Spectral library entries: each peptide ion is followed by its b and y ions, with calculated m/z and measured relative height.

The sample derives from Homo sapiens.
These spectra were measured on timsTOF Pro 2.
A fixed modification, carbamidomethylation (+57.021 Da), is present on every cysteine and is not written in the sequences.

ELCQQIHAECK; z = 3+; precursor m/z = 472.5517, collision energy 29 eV
m/z 307.143 (I=44) y2
m/z 322.645 (I=67) y5^2
m/z 379.187 (I=85) y6^2
m/z 403.165 (I=42) b3
m/z 443.216 (I=60) y7^2
m/z 490.735 (I=78) b8^2
m/z 507.223 (I=100) y4
m/z 507.245 (I=49) y8^2
m/z 555.256 (I=50) b9^2
m/z 587.261 (I=65) y9^2
m/z 635.271 (I=79) b10^2
m/z 644.282 (I=55) y5
m/z 757.366 (I=60) y6
m/z 885.425 (I=24) y7
m/z 980.462 (I=48) b8

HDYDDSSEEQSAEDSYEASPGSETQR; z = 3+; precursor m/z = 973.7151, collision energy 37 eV
m/z 404.225 (I=30) y3
m/z 431.207 (I=58) y8^2
m/z 620.300 (I=10) y5
m/z 677.321 (I=33) y6
m/z 774.374 (I=69) y7
m/z 804.782 (I=39) b14^2
m/z 861.406 (I=40) y8
m/z 932.443 (I=100) y9
m/z 949.317 (I=11) b8
m/z 994.351 (I=37) b17^2
m/z 1061.486 (I=19) y10
m/z 1073.386 (I=46) b19^2
m/z 1206.418 (I=45) b10
m/z 1224.549 (I=38) y11
m/z 1293.450 (I=37) b11
m/z 1311.581 (I=23) y12

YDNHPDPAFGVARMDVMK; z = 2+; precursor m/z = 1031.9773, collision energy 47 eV
m/z 530.199 (I=46) b4
m/z 910.369 (I=100) b8
m/z 949.496 (I=52) y8
m/z 1006.517 (I=37) y9
m/z 1153.586 (I=60) y10

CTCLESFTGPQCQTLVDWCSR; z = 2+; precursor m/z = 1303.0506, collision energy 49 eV
m/z 422.182 (I=81) y3
m/z 608.261 (I=48) y4
m/z 664.243 (I=100) b5
m/z 723.288 (I=72) y5
m/z 751.275 (I=59) b6
m/z 822.356 (I=80) y6
m/z 898.343 (I=67) b7
m/z 1036.488 (I=9) y8
m/z 1056.412 (I=74) b9

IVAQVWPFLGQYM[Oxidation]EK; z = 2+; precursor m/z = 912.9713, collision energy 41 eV
m/z 284.197 (I=29) b3
m/z 412.255 (I=100) b4
m/z 511.324 (I=60) b5
m/z 697.403 (I=42) b6
m/z 771.334 (I=34) y6
m/z 884.418 (I=21) y7
m/z 1031.487 (I=30) y8
m/z 1128.539 (I=68) y9
m/z 1314.619 (I=20) y10
m/z 1413.687 (I=5) y11

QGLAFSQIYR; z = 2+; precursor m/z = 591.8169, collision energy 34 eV
m/z 299.171 (I=65) b3
m/z 338.182 (I=21) y2
m/z 451.266 (I=43) y3
m/z 579.325 (I=97) y4
m/z 666.357 (I=90) y5
m/z 813.425 (I=94) y6
m/z 884.462 (I=100) y7
m/z 997.547 (I=39) y8
m/z 1054.568 (I=47) y9

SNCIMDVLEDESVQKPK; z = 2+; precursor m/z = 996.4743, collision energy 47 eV
m/z 362.113 (I=66) b3
m/z 372.261 (I=61) y3
m/z 500.319 (I=100) y4
m/z 606.237 (I=25) b5
m/z 815.462 (I=58) y7
m/z 1059.532 (I=41) y9
m/z 1172.616 (I=47) y10

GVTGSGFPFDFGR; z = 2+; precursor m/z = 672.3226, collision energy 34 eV
m/z 379.209 (I=100) y3
m/z 402.198 (I=53) b5
m/z 606.288 (I=51) b7
m/z 641.304 (I=70) y5
m/z 738.357 (I=54) y6
m/z 942.447 (I=32) y8
m/z 1086.500 (I=73) y10

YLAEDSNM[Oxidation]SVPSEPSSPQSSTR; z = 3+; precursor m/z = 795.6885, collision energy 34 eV
m/z 473.733 (I=75) y9^2
m/z 592.261 (I=76) b5
m/z 630.297 (I=98) y12^2
m/z 675.342 (I=100) y6
m/z 849.406 (I=45) y8
m/z 946.459 (I=90) y9
m/z 1126.472 (I=72) b10
m/z 1259.586 (I=70) y12

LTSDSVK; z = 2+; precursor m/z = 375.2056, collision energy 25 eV
m/z 246.181 (I=35) y2
m/z 333.213 (I=32) y3
m/z 448.240 (I=32) y4
m/z 535.272 (I=70) y5
m/z 636.320 (I=100) y6

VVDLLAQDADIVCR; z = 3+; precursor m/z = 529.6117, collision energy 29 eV
m/z 314.171 (I=62) b3
m/z 434.218 (I=55) y3
m/z 540.339 (I=41) b5
m/z 547.302 (I=51) y4
m/z 611.376 (I=100) b6
m/z 662.329 (I=66) y5
m/z 848.393 (I=63) y7